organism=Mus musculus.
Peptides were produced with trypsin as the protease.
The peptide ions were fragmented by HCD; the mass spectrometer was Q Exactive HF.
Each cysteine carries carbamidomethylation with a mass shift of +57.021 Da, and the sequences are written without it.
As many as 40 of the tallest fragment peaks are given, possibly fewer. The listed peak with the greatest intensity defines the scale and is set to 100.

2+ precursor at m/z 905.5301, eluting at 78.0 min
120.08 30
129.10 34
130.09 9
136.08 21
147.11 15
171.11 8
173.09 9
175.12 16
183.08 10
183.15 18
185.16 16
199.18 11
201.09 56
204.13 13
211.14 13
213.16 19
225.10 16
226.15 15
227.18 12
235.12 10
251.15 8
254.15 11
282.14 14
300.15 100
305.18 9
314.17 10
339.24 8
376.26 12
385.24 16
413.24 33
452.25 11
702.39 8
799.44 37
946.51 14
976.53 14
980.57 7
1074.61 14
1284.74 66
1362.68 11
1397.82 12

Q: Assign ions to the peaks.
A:
* 147.11 = y1 +K
* 204.13 = y2 +G
* 305.18 = y3 +T
* 452.25 = y4 +F
* 702.39 = y6 +HL
* 799.44 = y7 +P
* 946.51 = y8 +F
* 1074.61 = y9 +K
* 1284.74 = y11 +PI
* 1397.82 = y12 +L
* 201.09 = b2 +EA
* 300.15 = b3 +V
* 413.24 = b4 +I
* 129.10 = y1-H2O
* 130.09 = y1-NH3
* 183.08 = b2-H2O
* 282.14 = b3-H2O
* 173.09 = a2
* 385.24 = a4
* 171.11 = internal AV
* 183.15 = internal LP-CO
* 185.16 = internal VI-CO
* 199.18 = internal IL-CO
* 211.14 = internal LP
* 213.16 = internal VI
* 227.18 = internal IL
* 235.12 = internal PH
* 251.15 = internal HL
* 339.24 = internal PIK
* 120.08 = F immonium

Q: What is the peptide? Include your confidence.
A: EAVILPIKFPHLFTGK
Probability: 99%